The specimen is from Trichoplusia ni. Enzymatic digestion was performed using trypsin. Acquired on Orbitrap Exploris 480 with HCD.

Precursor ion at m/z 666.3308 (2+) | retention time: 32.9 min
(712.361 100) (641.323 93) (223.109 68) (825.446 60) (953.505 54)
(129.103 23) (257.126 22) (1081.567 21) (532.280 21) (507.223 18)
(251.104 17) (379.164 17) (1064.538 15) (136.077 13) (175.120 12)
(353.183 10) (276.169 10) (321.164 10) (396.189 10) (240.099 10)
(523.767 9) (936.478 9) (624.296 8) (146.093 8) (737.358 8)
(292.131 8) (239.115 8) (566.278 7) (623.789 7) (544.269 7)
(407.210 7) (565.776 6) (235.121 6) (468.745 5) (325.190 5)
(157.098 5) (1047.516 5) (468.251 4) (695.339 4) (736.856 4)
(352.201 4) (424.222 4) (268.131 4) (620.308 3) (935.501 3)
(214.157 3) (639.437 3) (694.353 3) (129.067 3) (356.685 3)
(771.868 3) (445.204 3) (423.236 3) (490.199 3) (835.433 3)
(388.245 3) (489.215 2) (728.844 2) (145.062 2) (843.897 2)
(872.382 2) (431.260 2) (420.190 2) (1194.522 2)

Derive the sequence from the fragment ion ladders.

Precursor: m/z 666.3308; charge: 2+; neutral mass: 1330.647 Da.

y ions: C-terminus first, starting mass water plus a proton (19.018):
y1 175.120: +156.102 = R
y2 276.169: +101.049 = T
y3 407.210: +131.041 = M
y4 544.269: +137.059 = H
y5 641.323: +97.054 = P
y6 712.361: +71.038 = A
y7 825.446: +113.085 = L/I
y8 953.505: +128.059 = Q
y9 1081.567: +128.062 = Q
From the final y ion to the whole peptide (MH+): 250.09 = a gap that fits S + Y (order open)

From a start of one proton (1.007), the b ions read from the N-terminal end:
b2 251.104: +250.097 = a gap that fits S + Y (order open)
b3 379.164: +128.060 = Q
b4 507.223: +128.059 = Q
b5 620.308: +113.085 = L/I

Partial sequence: <250.097>QQLAPHMTR. L stands for leucine or isoleucine, which have the same mass.

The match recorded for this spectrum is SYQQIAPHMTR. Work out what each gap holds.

- SY: calculated 250.095, observed 250.097
The peptide's calculated mass is 1330.645 Da.

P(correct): 0.99
Peak assignments:
175.120	y1
276.169	y2
407.210	y3
544.269	y4
641.323	y5
321.164	y5(2+)
712.361	y6
356.685	y6(2+)
825.446	y7
953.505	y8
1081.567	y9
251.104	b2
379.164	b3
507.223	b4
620.308	b5
624.296	y5-17
694.353	y6-18
695.339	y6-17
935.501	y8-18
936.478	y8-17
468.251	y8-18(2+)
468.745	y8-17(2+)
1064.538	y9-17
532.280	y9-18(2+)
489.215	b4-18
490.199	b4-17
223.109	a2
235.121	int. PH
257.126	int. QQ
292.131	int. YQ
420.190	int. YQQ
136.077	immonium Y